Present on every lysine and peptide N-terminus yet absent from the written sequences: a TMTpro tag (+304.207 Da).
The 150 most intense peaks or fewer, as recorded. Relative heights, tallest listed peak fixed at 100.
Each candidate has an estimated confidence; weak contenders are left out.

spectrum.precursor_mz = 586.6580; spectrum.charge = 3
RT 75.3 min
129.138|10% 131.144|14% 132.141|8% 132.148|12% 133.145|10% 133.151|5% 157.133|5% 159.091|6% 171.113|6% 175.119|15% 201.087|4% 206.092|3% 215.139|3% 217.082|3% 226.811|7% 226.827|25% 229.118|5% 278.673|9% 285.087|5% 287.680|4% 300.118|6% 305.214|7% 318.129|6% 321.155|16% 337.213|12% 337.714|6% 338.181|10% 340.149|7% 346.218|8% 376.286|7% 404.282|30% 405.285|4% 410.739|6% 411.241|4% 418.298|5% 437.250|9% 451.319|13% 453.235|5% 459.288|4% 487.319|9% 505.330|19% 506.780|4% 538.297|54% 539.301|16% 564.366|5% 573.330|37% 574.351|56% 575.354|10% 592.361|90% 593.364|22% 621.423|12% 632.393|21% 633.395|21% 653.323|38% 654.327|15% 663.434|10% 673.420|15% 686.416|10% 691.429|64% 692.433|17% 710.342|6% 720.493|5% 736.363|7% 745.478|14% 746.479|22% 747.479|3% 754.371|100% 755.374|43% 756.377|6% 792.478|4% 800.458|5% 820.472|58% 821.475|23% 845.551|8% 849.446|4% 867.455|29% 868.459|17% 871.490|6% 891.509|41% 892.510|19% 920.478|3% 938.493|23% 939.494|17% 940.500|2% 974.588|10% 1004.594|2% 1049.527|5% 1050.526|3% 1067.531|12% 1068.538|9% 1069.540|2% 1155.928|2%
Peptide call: VTSVEAITDTVYR, 99%
PTMs: only the fixed ones
Calculated monoisotopic mass: 1756.9532 Da
Mass error: -0.6 ppm
Share of listed intensity explained: 76%
Residues the ladder does not order: none
Matched peaks: reporter ion (129.138); reporter ion (131.144); reporter ion (132.141); reporter ion (132.148); reporter ion (133.145); reporter ion (133.151); y1 (175.119); internal-EA (201.087); internal-IT (215.139); internal-TD (217.082); internal-VE (229.118); internal-TDT-18 (300.118); cleaved tag (305.214); internal-TDT (318.129); y2-17 (321.155); y2 (338.181); a1 (376.286); b1 (404.282); b1 iso1 (405.285); y3 (437.250); b2-18 (487.319); b2 (505.330); y4 (538.297); y4 iso1 (539.301); a3 (564.366); b3-18 (574.351); b3-18 iso1 (575.354); b3 (592.361); b3 iso1 (593.364); y5 (653.323); y5 iso1 (654.327); a4 (663.434); b4-18 (673.420); b4 (691.429); b4 iso1 (692.433); y6-18 (736.363); y6 (754.371); y6 iso1 (755.374); y6 iso2 (756.377); a5 (792.478); b5 (820.472); b5 iso1 (821.475); y7-18 (849.446); y7 (867.455); y7 iso1 (868.459); b6 (891.509); b6 iso1 (892.510); y8-18 (920.478); y8 (938.493); y8 iso1 (939.494); y8 iso2 (940.500); b7 (1004.594); y9-18 (1049.527); y9-18 iso1 (1050.526); y9 (1067.531); y9 iso1 (1068.538); y9 iso2 (1069.540)

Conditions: Proteins were proteolysed with trypsin. MS used: Orbitrap Fusion Lumos.